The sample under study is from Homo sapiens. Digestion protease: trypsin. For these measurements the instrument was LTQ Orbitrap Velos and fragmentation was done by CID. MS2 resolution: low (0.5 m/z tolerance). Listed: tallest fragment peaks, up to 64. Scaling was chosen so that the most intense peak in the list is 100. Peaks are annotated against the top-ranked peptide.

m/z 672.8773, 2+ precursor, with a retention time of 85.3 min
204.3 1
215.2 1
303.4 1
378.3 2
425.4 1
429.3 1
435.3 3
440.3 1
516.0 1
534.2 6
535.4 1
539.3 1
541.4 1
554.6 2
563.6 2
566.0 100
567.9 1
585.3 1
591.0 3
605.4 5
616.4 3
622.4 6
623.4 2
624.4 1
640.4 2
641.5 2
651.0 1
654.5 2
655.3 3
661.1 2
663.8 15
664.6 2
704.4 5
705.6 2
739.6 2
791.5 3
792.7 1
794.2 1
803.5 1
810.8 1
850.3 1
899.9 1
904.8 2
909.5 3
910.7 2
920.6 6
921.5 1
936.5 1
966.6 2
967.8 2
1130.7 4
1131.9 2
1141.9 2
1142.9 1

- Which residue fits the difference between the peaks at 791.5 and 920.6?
  Subtraction gives 129.1, which matches the residue mass of glutamate (E) (129.0).

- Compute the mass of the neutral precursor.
  The calculation (m/z − 1.00728) × 2 returns 1343.740 Da.

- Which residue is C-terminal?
  Lysine (K)

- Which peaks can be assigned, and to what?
  554.6	b5
566.0	y10(2+)
616.4	y11(2+)
663.8	precursor-H2O(2+)
791.5	y7
920.6	y8
921.5	y8 isotope
1130.7	y10
1131.9	y10 isotope

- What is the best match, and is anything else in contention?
  ITPIEIDM(ox)IVGK
How sure: 99%

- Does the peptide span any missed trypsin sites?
  Zero.

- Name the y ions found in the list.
  y7, y8, y10 and y11.

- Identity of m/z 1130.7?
  The peak at m/z 1130.7 is the ion y10, which here means the last 10 residues (PIEIDMIVGK), charge 1+.